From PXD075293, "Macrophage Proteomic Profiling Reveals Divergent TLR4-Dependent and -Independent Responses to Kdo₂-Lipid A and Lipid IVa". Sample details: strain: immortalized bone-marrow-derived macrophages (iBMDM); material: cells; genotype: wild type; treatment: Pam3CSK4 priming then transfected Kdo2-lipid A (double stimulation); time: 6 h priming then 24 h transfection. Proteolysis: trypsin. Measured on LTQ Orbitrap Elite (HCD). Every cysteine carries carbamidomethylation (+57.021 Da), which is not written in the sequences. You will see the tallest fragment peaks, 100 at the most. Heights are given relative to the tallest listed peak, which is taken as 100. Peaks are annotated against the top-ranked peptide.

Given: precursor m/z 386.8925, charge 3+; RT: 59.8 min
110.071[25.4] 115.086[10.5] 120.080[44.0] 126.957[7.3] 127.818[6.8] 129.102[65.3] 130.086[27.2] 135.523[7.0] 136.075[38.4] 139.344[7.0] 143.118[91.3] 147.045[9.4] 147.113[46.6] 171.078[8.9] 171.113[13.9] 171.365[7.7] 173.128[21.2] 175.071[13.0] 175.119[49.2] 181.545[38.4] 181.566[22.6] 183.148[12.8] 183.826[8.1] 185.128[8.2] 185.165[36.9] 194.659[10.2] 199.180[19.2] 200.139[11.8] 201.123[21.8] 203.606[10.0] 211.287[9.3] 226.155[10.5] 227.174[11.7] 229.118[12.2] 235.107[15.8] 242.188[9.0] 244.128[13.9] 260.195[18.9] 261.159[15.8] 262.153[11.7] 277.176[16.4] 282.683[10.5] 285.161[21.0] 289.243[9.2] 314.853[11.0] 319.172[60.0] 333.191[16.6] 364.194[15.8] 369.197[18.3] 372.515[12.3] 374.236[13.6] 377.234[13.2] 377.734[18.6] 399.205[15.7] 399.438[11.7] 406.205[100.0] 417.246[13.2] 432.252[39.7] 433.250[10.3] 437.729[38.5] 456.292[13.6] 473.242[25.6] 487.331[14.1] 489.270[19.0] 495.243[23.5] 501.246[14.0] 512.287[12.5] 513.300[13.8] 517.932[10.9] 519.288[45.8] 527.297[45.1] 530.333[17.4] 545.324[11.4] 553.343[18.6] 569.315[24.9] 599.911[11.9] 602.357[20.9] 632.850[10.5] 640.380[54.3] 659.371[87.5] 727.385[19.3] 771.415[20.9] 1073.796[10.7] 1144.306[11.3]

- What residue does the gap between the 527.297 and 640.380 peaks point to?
  The difference is 113.083, which corresponds to leucine or isoleucine (L/I), residue mass 113.084.

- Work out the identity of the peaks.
  175.119  y1
262.153  y2
319.172  y3
406.205  y4
203.606  y4 2+
519.288  y5
226.155  b2
527.297  b5
640.380  b6
377.234  b7 2+
399.205  int PGPF
512.287  int PGPFL
120.080  F immonium

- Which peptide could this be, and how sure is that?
  KPGPFLLSGSR (0.99)

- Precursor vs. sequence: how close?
  Compared with the calculated m/z (386.8925), the error amounts to 0.0 ppm.

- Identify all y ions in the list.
  y1, y2, y3, y4 and y5.